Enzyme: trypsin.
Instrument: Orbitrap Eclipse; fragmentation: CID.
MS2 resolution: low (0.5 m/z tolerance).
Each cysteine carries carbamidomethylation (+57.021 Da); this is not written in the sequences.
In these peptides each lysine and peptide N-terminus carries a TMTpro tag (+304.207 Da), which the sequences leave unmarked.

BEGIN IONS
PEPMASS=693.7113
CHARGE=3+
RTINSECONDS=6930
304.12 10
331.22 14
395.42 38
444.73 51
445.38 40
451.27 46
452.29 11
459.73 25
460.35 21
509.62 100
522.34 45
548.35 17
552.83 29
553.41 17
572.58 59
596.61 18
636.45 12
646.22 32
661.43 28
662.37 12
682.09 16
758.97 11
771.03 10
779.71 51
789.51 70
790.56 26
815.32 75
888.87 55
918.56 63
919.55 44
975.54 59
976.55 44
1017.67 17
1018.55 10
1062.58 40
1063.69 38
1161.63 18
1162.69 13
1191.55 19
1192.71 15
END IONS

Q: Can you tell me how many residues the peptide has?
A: Number of residues: 16.

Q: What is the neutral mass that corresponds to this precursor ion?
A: 2078.112 Da, where the mass equals 3 times (m/z − 1.00728).

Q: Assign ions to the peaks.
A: 304.12 [y(2)]; 451.27 [y(3)]; 522.34 [y(4)]; 918.56 [y(7)]; 459.73 [y(7) 2+]; 975.54 [y(8)]; 1062.58 [y(9)]; 1191.55 [y(10)]; 596.61 [y(10) 2+]; 646.22 [y(11) 2+]; 548.35 [b(3)]; 661.43 [b(4)]; 331.22 [b(4) 2+]; 789.51 [b(5)]; 1017.67 [b(7)]; 552.83 [b(8) 2+]; 1161.63 [b(9)]; 779.71 [b(12) 2+]; 815.32 [b(13) 2+]; 888.87 [b(14) 2+]; 572.58 [b(9)-H2O 2+]; 452.29 [y(3) M+1]; 662.37 [b(4) M+1]; 790.56 [b(5) M+1]; 919.55 [y(7) M+1]; 976.55 [y(8) M+1]; 1018.55 [b(7) M+1]; 1162.69 [b(9) M+1]; 1192.71 [y(10) M+1]

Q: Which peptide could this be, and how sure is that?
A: VGSIQVESGPWLAFER 99%

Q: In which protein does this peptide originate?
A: Beta-crystallin B3 (Crybb3, Q9JJU9), residues 56 to 71.